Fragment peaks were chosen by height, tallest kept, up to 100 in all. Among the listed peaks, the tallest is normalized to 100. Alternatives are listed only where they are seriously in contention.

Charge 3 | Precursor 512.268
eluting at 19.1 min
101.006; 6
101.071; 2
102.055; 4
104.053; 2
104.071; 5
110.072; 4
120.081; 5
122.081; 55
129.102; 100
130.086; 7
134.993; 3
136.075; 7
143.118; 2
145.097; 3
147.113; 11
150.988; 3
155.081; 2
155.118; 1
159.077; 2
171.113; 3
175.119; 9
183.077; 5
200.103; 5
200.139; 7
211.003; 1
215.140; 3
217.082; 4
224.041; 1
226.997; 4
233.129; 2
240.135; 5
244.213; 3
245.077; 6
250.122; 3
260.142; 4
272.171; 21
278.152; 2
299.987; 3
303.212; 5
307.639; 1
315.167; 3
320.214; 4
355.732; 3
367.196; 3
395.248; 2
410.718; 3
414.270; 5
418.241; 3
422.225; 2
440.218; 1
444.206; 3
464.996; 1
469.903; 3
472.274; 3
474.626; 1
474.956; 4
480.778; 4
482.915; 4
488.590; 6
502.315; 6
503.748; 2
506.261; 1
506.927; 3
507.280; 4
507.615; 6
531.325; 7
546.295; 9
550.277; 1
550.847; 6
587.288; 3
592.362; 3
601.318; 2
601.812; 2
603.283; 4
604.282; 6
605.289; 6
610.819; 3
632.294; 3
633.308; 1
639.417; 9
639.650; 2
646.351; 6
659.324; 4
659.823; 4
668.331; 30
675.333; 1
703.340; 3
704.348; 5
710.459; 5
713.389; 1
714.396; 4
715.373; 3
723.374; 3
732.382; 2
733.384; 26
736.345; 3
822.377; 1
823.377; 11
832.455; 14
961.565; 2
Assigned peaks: 102.055 = immonium E; 104.053 = immonium M; 129.102 = y1-H2O; 130.086 = y1-NH3; 147.113 = y1; 200.139 = b2; 303.212 = y2; 315.167 = b3; 367.196 = y6(2+); 418.241 = y3; 444.206 = b4; 480.778 = y8(2+); 488.590 = y12(3+); 506.261 = precursor-H2O(3+); 531.325 = y4; 546.295 = y9(2+); 550.277 = b10-H2O(2+); 601.812 = y10-H2O(2+); 610.819 = y10(2+); 646.351 = y5; 659.324 = y11-H2O(2+); 659.823 = y11-NH3(2+); 668.331 = y11(2+); 703.340 = b6; 715.373 = y6-H2O; 723.374 = y12-H2O(2+); 732.382 = y12(2+); 733.384 = y6; 832.455 = y7
Best candidate: AKDEMKVSDLDRK (very strong, 99%)
Modifications: none; Backbone bonds with an ion: 12 of 12; Source protein: Laminin subunit gamma-1 (LAMC1, P11047); Position in protein: 1545-1557

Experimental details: Species: Homo sapiens. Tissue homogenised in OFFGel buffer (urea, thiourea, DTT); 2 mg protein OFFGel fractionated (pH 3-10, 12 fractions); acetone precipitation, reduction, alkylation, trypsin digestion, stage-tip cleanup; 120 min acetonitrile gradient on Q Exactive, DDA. Sample details: run type: fraction series; material: ureter tissue; clinical group: healthy; extract: whole tissue protein extract, OFFGel isoelectric focusing prefractionation, tryptic digest; method: Q Exactive, 120 min reversed-phase gradient, DDA; fraction: OFFGel fraction 3. Proteolytic enzyme: trypsin. Fragmentation mode: HCD.